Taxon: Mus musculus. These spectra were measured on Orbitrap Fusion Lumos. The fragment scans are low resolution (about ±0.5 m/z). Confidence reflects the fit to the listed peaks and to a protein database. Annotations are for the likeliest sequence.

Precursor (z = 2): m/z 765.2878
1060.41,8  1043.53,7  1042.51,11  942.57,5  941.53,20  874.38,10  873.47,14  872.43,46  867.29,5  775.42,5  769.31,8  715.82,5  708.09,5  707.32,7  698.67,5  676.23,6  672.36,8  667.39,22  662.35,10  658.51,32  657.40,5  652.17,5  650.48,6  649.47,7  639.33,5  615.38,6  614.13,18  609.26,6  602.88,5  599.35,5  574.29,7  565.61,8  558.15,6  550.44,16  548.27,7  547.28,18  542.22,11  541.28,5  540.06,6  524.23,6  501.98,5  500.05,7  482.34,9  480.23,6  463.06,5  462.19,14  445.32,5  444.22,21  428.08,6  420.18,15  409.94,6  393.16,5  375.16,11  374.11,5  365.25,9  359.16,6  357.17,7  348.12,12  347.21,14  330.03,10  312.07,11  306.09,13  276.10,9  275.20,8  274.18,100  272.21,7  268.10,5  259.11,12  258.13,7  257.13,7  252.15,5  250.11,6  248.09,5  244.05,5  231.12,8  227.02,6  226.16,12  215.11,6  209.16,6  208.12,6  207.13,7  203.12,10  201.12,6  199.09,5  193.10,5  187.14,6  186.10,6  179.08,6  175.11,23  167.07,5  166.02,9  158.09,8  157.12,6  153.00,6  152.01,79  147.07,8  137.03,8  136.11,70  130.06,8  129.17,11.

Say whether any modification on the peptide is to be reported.
Yes, the peptide has phosphorylation on S3 and phosphorylation on S5.

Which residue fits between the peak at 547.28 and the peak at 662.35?
A difference of 115.07 is observed; it matches aspartate (D), residue mass 115.03.

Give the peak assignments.
175.11 [y1 +R], 274.18 [y2 +V], 547.28 [y5 +SAD], 662.35 [y6 +D], 775.42 [y7 +L], 872.43 [y8 +P], 187.14 [b2 +EG], 157.12 [y1-H2O], 158.09 [y1-NH3], 257.13 [y2-NH3], 941.53 [y9-H3PO4], 393.16 [b4-H3PO4], 548.27 [y5 13C], 873.47 [y8 13C], 942.57 [y9-H3PO4 13C]

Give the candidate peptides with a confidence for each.
EGS[+79.9663]HS[+79.9663]PLDSADVR
Confidence: 99%

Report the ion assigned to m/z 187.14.
That peak, m/z 187.14, is b2: the first 2 residues (EG), charge 1+.

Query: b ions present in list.
b2.

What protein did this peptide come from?
G-protein-signaling modulator 1 (Gpsm1, Q6IR34), residues 465 to 477.